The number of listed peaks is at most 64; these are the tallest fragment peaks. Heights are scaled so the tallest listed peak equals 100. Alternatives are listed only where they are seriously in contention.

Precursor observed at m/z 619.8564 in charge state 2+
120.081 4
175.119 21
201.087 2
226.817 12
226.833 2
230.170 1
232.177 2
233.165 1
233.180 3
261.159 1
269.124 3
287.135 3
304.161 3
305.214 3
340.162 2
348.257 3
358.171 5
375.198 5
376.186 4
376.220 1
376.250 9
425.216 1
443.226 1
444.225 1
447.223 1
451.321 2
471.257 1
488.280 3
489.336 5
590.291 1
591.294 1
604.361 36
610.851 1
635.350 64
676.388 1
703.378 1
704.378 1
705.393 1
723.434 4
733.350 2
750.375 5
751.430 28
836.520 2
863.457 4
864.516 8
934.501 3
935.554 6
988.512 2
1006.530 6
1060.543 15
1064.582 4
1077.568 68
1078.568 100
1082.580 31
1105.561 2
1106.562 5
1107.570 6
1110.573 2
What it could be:
  [TMTpro]-ALDFIAER - 0.99
Mass error: -0.7 ppm
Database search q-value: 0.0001
Peak labels:
635.350 → y5
604.361 → b3
751.430 → b4
175.119 → y1
376.250 → b1
864.516 → b5
935.554 → b6
358.171 → y3-NH3
375.198 → y3
489.336 → b2
750.375 → y6
376.186 → internal LDF
863.457 → y7
1064.582 → b7
120.081 → immonium F
723.434 → a4
488.280 → y4
305.214 → intact tag
348.257 → a1
287.135 → y2-NH3
304.161 → y2
733.350 → y6-NH3
836.520 → a5
201.087 → internal AE
447.223 → internal DFIA
610.851 → precursor-H2O²⁺
261.159 → internal FI
471.257 → y4-NH3
233.165 → internal FI-CO

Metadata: Digestion protease: trypsin. The experiment used Orbitrap Fusion Lumos as its mass spectrometer.